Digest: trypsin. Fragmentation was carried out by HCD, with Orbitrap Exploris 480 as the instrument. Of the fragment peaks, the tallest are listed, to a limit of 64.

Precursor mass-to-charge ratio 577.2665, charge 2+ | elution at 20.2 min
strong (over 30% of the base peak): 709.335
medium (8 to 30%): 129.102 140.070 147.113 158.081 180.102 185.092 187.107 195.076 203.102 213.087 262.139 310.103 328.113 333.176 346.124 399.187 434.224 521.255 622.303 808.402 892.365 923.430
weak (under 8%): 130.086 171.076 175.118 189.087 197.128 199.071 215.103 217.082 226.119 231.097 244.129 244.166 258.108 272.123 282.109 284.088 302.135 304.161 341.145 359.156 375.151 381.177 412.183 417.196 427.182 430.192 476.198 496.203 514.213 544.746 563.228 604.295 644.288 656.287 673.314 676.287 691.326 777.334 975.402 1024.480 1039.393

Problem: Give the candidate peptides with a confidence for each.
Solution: ETDVSTSTADK (0.90)

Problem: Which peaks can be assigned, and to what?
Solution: 129.102 (y1-H2O+); 130.086 (y1-NH3+); 147.113 (y1+); 171.076 (int ST-H2O); 187.107 (int VS); 189.087 (int ST); 199.071 (int TD-H2O); 203.102 (a2+); 213.087 (b2-H2O+); 215.103 (int DV); 217.082 (int TD); 231.097 (b2+); 244.129 (y2-H2O+); 262.139 (y2+); 302.135 (int DVS); 328.113 (b3-H2O+); 333.176 (y3+); 346.124 (b3+); 375.151 (int STAD); 417.196 (y4-NH3+); 427.182 (b4-H2O+); 434.224 (y4+); 514.213 (b5-H2O+); 521.255 (y5+); 604.295 (y6-H2O+); 622.303 (y6+); 691.326 (y7-H2O+); 709.335 (y7+); 808.402 (y8+); 923.430 (y9+); 1024.480 (y10+)